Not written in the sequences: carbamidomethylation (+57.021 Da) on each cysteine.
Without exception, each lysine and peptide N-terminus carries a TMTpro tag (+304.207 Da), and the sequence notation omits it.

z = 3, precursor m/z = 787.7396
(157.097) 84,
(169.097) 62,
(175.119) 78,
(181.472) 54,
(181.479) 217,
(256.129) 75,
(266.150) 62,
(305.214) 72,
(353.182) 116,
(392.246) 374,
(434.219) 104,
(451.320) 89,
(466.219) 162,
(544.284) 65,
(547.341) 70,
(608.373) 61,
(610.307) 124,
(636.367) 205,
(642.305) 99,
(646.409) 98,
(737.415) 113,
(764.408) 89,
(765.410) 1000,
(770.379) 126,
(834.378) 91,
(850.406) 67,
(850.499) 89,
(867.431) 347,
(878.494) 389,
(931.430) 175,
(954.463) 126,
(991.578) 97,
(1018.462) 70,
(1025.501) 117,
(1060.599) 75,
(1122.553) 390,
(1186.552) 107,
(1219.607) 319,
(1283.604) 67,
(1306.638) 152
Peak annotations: 175.119 is y1 +R | 834.378 is y7 | 931.430 is y8 +P | 466.219 is y8++ | 1018.462 is y9 +S | 1186.552 is y11 +PA | 1283.604 is y12 +P | 642.305 is y12++ | 392.246 is b1 +S | 636.367 is b3 +PF | 765.410 is b4 +E | 878.494 is b5 +I | 991.578 is b6 +I | 544.284 is y5-CH4SO | 770.379 is y7-CH4SO | 867.431 is y8-CH4SO | 434.219 is y8-CH4SO++ | 954.463 is y9-CH4SO | 1025.501 is y10-CH4SO | 1122.553 is y11-CH4SO | 1219.607 is y12-CH4SO | 610.307 is y12-CH4SO++ | 1306.638 is y13-CH4SO | 1060.599 is b7-H2O | 608.373 is a3 | 737.415 is a4 | 850.499 is a5 | 169.097 is internal PA | 256.129 is internal PAS | 266.150 is internal PPA | 353.182 is internal SPPA | 305.214 is cleaved tag
Assignment: SPFEIISPPASPPEM(+15.99)TGQR 99%
Molecular formula: C98[13C]7H166N24[15N]2O33S
Share of listed intensity explained: 88%
Bond coverage: 11 of 18
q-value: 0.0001
Protein: Microtubule-associated protein 1A (Map1a, Q9QYR6)
Protein positions: 1762-1780
Precursor neutral mass: 2360.197 Da
Residues the ladder does not order: P2-F3, P9-A10, P13-Q18

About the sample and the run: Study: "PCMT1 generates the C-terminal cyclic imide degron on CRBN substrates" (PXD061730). The study's record names Homo sapiens and Mus musculus. Sample details: run type: fraction series; material: hippocampus; tmt channels: wild type and Crbn knockout mice (4 each); fraction: 14. Digestion protease: trypsin. Spectra were acquired by HCD fragmentation; the instrument was Orbitrap Eclipse.